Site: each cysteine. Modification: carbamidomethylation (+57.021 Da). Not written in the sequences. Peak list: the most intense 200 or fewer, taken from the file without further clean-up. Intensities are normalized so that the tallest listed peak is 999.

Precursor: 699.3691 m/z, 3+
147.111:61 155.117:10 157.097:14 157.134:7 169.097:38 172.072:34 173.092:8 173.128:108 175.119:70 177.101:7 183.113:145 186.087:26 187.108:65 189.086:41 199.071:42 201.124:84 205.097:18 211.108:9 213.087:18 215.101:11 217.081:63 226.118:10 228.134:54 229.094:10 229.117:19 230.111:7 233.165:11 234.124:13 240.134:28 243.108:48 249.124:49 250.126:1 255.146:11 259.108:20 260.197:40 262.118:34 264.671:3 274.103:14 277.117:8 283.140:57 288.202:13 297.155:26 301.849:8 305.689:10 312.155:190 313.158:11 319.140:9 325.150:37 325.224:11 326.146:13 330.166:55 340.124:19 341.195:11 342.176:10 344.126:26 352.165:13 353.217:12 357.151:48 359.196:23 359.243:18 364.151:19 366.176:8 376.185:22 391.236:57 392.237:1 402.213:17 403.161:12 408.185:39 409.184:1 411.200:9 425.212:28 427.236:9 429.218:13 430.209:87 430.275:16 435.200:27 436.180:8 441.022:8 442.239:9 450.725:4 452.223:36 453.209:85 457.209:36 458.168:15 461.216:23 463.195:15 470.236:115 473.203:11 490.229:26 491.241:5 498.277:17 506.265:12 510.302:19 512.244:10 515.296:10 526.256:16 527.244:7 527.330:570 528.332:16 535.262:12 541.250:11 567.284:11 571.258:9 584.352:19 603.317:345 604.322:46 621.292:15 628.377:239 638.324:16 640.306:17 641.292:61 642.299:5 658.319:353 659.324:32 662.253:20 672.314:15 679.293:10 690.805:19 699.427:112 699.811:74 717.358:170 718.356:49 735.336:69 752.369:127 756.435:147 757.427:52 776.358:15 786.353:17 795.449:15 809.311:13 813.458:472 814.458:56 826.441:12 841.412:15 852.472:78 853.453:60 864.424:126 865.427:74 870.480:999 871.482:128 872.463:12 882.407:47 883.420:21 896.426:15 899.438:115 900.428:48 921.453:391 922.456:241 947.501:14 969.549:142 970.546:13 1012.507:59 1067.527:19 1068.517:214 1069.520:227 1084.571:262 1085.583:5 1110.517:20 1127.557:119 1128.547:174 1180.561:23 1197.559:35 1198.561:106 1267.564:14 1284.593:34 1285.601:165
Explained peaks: 175.119 (y1 +R), 288.202 (y2 +I), 359.243 (y3 +A), 430.275 (y4 +A), 527.330 (y5 +P), 628.377 (y6 +T), 756.435 (y8 +GA), 813.458 (y9 +G), 870.480 (y10 +G), 969.549 (y11 +V), 1084.571 (y12 +D), 228.134 (b2 +LN), 342.176 (b4 +GG), 470.236 (b5 +Q), 567.284 (b6 +P), 638.324 (b7 +A), 752.369 (b8 +N), 899.438 (b9 +F), 1127.557 (b11 +LD), 510.302 (y5-NH3), 305.689 (y6-H2O++), 795.449 (y9-H2O), 852.472 (y10-H2O), 853.453 (y10-NH3), 211.108 (b2-NH3), 325.150 (b4-NH3), 452.223 (b5-H2O), 453.209 (b5-NH3), 621.292 (b7-NH3), 735.336 (b8-NH3), 882.407 (b9-NH3), 1110.517 (b11-NH3), 442.239 (a5), 157.097 (internal VG), 169.097 (internal PA), 172.072 (internal NG), 173.092 (internal AT), 186.087 (internal GQ), 187.108 (internal DV-CO), 215.101 (internal DV), 226.118 (internal QP), 229.094 (internal NGG), 229.117 (internal LD), 234.124 (internal NF-CO), 240.134 (internal PAA), 243.108 (internal GGQ), 262.118 (internal NF), 283.140 (internal GQP), 297.155 (internal QPA), 353.217 (internal PAAI), 357.151 (internal NGGQ), 376.185 (internal FLD), 411.200 (internal QPAN), 430.209 (internal PANF), 490.229 (internal NFLD), 658.319 (internal PANFLD), 528.332 (y5 iso1), 659.324 (internal PANFLD iso1), 814.458 (y9 iso1), 871.482 (y10 iso1), 970.546 (y11 iso1), 1085.583 (y12 iso1)
Call: LNGGQPANFLDVGGGATPAAIR
ID confidence: 99%
Also possible: none
Mods: none | Chemical formula: C91H146N28O29 | Mass error: +2.1 ppm | Explained intensity: 53% | Bond coverage: 18 of 21 | Protein: Succinate--CoA ligase [ADP-forming] subunit beta, mitochondrial (SMACR_00014, A0A8S8ZFW9) | Taxon: Sordaria macrospora | Measured neutral mass: 2095.085 Da | Order not shown by the fragments: L1-N2, G15-A16
Probably co-isolated: LSEFGFNPDMIK (2+), giving 201.124 (b2), 260.197 (y2), 330.166 (b3), 391.236 (y3), 506.265 (y4), 603.317 (y5), 717.358 (y6), 864.424 (y7), 921.453 (y8), 1068.517 (y9), 1197.559 (y10), 1284.593 (y11)

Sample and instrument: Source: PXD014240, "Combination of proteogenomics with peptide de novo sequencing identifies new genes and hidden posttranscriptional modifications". Sample species: Sordaria macrospora. Protease for the digest: trypsin.